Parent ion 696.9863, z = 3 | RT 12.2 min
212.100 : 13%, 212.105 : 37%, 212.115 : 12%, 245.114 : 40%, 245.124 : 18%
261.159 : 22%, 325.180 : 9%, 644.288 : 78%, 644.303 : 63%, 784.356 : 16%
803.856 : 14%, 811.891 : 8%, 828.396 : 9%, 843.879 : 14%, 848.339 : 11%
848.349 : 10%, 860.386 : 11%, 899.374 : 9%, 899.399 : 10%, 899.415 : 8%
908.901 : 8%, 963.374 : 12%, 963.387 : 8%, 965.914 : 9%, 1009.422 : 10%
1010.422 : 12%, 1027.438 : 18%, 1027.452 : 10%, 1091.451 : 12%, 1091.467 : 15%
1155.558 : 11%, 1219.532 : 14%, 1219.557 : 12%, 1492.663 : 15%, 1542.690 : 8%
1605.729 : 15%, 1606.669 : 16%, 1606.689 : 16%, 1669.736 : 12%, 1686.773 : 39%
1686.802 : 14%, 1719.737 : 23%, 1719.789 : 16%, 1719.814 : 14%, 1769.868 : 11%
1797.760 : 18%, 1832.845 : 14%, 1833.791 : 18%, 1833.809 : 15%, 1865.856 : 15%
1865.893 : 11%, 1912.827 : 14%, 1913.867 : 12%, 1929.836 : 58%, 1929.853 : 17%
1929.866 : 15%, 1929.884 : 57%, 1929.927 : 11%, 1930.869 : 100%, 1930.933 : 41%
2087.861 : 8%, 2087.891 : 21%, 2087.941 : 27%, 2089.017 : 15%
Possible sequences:
1. SAPNLNSWKQDM[Oxidation]ERGNPE 99%
Elemental formula: C86H133N27O32S
Precursor error: +1.9 ppm
Backbone bonds with an ion: 10 of 17
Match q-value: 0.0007
Source protein: Semaphorin-4A (SEMA4A, Q9H3S1)
Residues: 527-544
Protein's organism: Homo sapiens
Precursor neutral mass: 2087.937 Da
Matched peaks: 1930.869 -> y(16), 245.114 -> y(2), 1719.789 -> y(14), 784.356 -> y(7)-CH4SO, 1606.689 -> y(13), 1833.809 -> y(15), 1492.663 -> y(12), 1912.827 -> y(16)-H2O, 1219.532 -> y(10), 803.856 -> y(13) 2+, 1913.867 -> y(16)-NH3, 1091.451 -> y(9), 860.386 -> y(14) 2+, 848.349 -> y(7), 1027.452 -> y(9)-CH4SO, 828.396 -> b(14)-H2O 2+, 963.387 -> y(8), 1542.690 -> y(13)-CH4SO, 908.901 -> y(15)-NH3 2+

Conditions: Sample: Homo sapiens. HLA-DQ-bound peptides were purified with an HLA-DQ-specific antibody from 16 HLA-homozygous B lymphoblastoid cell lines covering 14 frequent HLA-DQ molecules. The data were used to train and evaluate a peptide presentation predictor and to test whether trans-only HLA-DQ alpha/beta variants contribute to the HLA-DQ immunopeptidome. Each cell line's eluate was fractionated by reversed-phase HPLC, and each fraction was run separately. Recorded for this sample: run type: fraction series; strain: IHW09084; material: HLA-homozygous B lymphoblastoid cells; medium: RPMI with 15% fetal bovine serum and sodium pyruvate; extract: HLA-DQ-bound peptides (SPVL3 antibody affinity eluate); fraction: RP-HPLC fraction 21. Take into account that no protease digestion was applied to these peptides. The instrument in this experiment was TripleTOF 5600.